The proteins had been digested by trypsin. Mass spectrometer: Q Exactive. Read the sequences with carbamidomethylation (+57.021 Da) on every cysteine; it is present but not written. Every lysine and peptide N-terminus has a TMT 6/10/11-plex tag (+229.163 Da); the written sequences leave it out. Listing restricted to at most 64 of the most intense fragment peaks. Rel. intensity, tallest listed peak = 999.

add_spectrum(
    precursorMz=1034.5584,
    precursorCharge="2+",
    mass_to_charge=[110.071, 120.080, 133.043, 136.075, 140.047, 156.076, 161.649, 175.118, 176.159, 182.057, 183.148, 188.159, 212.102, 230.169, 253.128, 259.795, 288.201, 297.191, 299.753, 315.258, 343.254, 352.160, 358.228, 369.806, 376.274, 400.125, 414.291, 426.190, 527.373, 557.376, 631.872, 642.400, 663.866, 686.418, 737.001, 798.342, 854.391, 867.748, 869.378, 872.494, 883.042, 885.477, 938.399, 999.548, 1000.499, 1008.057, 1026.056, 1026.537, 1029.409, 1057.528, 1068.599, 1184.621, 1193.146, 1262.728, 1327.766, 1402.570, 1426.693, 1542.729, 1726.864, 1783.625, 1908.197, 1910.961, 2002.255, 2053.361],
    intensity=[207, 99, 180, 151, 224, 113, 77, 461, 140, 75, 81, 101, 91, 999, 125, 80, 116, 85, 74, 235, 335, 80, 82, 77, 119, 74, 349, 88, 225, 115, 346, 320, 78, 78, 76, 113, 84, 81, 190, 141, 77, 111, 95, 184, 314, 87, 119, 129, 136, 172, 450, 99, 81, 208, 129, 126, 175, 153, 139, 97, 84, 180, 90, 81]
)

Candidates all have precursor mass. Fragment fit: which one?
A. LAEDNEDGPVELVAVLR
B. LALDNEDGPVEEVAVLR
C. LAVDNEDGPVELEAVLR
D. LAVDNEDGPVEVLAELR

(B)

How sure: 99%
Peak identities: 175.118 [y1]; 288.201 [y2]; 557.376 [y5]; 686.418 [y6]; 1068.599 [y10]; 1426.693 [y13]; 343.254 [b1]; 414.291 [b2]; 527.373 [b3]; 642.400 [b4]; 885.477 [b6]; 1000.499 [b7]; 1057.528 [b8]; 315.258 [a1]; 1026.056 [p-NH3++]; 230.169 [whole tag]